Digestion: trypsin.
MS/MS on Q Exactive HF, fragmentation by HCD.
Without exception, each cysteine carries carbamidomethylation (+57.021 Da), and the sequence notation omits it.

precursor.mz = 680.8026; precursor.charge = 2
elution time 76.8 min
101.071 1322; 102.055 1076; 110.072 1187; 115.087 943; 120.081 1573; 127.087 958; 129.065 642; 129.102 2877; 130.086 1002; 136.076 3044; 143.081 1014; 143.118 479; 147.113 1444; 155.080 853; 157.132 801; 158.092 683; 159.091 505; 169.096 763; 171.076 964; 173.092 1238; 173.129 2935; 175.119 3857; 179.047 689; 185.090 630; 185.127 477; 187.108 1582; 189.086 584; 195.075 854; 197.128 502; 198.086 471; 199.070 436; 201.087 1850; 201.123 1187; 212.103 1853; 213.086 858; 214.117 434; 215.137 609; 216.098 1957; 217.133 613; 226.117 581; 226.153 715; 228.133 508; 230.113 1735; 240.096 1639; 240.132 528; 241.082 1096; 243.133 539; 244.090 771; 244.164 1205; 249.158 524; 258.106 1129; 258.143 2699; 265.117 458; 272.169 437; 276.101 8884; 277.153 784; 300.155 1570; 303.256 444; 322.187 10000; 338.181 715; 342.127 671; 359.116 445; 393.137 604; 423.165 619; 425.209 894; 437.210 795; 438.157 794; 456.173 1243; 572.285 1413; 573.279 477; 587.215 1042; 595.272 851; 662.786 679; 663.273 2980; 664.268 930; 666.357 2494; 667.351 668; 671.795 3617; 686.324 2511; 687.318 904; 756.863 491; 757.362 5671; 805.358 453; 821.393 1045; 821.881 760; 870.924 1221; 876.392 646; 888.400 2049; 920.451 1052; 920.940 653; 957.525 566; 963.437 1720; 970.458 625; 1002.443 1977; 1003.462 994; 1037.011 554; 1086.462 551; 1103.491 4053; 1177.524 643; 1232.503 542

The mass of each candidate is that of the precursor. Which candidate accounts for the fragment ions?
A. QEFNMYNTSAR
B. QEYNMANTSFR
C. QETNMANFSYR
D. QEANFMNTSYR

QETNMANFSYR, candidate C.

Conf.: 0.99
Marked peaks: 101.071 = a1, 102.055 = Imm-E, 120.081 = Imm-F, 136.076 = Imm-Y, 158.092 = y1-NH3, 175.119 = y1, 230.113 = a2, 240.096 = b2-H2O, 241.082 = b2-NH3, 258.106 = b2, 338.181 = y2, 342.127 = b3-NH3, 425.209 = y3, 456.173 = b4-NH3, 572.285 = y4, 587.215 = b5-NH3, 671.795 = precursor-H2O++, 686.324 = y5, 757.362 = y6, 888.400 = y7, 1002.443 = y8, 1086.462 = y9-NH3, 1103.491 = y9